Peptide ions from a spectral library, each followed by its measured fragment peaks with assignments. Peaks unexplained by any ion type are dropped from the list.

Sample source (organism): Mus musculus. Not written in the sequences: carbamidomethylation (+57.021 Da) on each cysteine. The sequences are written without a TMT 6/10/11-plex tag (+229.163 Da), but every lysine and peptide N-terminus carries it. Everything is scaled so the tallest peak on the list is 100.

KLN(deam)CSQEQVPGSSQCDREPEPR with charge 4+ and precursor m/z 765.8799
112.09 3 R-NH3 immonium
133.04 4 C(cam) immonium
155.08 5 internal-PG
158.09 4 y(1)-NH3
175.12 25 y(1)
216.10 4 internal-SQ
230.17 24 intact tag
240.10 4 internal-QE-H2O
242.11 4 internal-PGS
254.16 4 y(2)-H2O
255.15 17 y(2)-NH3
258.11 5 internal-QE
272.17 100 y(2)
294.22 4 b(1)++
392.21 7 y(6)++
408.27 41 b(3)++
488.29 7 b(4)++
498.27 23 y(4)
512.25 6 internal-REPE
531.81 10 b(5)++
586.83 3 b(6)-H2O++
587.43 6 b(1)
595.84 21 b(6)++
627.31 5 y(5)
660.36 31 b(7)++
709.31 4 y(12)++
715.87 4 b(8)-NH3++
724.39 28 b(8)++
757.84 16 y(13)++
773.92 3 b(9)++
783.41 5 y(6)
815.54 9 b(3)
1319.71 6 b(7)
1447.77 4 b(8)
1497.64 8 y(13)-NH3
Match probability: 0.99

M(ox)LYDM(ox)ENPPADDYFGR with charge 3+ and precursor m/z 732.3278
120.08 49 F immonium
136.08 47 Y immonium
141.10 12 internal-PA-CO
158.09 9 y(1)-NH3
169.10 10 internal-PA
175.12 20 y(1)
212.10 11 internal-NP
230.17 71 intact tag
263.07 13 internal-DM(ox)
279.10 13 internal-YD
284.13 16 internal-PAD
302.10 12 internal-ADD
362.18 12 y(3)-NH3
377.21 34 b(1)
379.21 10 y(3)
381.18 13 internal-PPAD
399.15 24 internal-PADD
426.29 32 b(2)-CH4SO
462.30 11 a(2)
470.71 15 y(8)++
490.29 53 b(2)
496.20 14 internal-PPADD
519.24 13 y(9)++
542.27 76 y(4)
589.36 23 b(3)-CH4SO
653.35 23 b(3)
657.30 52 y(5)
704.38 100 b(4)-CH4SO
768.38 60 b(4)
772.33 25 y(6)
843.37 38 y(7)
851.42 13 b(5)-CH4SO
940.42 94 y(8)
1037.47 57 y(9)
1094.50 10 b(7)-CH4SO
Match probability: 0.99

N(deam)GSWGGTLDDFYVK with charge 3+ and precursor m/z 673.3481
120.08 61 F immonium
136.08 43 Y immonium
230.17 52 intact tag
345.20 11 b(1)
376.28 100 y(1)
461.26 9 a(3)
475.35 97 y(2)
489.25 34 b(3)
638.41 55 y(3)
647.34 21 a(4)
675.33 29 b(4)
732.35 30 b(5)
785.48 12 y(4)
789.38 37 b(6)
862.43 18 a(7)
872.41 27 b(7)-H2O
890.42 31 b(7)
1118.54 9 b(9)
1233.56 43 b(10)
Match probability: 0.99